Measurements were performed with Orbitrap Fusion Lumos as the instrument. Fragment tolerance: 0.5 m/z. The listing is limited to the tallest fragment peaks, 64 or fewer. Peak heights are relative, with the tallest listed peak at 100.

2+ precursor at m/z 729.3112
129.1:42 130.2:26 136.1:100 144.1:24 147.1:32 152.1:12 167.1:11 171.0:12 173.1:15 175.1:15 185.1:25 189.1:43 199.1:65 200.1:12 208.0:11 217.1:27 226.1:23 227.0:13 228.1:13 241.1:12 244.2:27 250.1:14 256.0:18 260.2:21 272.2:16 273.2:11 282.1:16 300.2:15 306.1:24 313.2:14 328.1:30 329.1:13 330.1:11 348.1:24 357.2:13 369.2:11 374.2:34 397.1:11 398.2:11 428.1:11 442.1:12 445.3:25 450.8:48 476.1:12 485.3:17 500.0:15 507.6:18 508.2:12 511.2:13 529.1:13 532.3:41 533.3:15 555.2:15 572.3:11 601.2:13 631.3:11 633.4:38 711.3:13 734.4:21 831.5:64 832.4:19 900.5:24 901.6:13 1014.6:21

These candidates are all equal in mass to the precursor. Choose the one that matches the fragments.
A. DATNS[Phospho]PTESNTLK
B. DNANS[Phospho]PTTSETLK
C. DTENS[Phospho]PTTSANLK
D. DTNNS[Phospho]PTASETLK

Candidate C. Matching b and y ions: 5 for A, 2 for B, 10 for C and 5 for D.

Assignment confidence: 0.99
Labelled peaks: 199.1 is b2-H2O, 831.5 is y8, 450.8 is y9-H3PO4 2+, 189.1 is a2, 129.1 is y1-H2O, 532.3 is y5, 633.4 is y6, 374.2 is y3, 147.1 is y1, 328.1 is b3-H2O, 217.1 is b2, 445.3 is y4, 900.5 is y9-H3PO4, 260.2 is y2, 734.4 is y7, 832.4 is y8 13C, 533.3 is y5 13C, 529.1 is b5-H3PO4, 901.6 is y9-H3PO4 13C, 442.1 is b4-H2O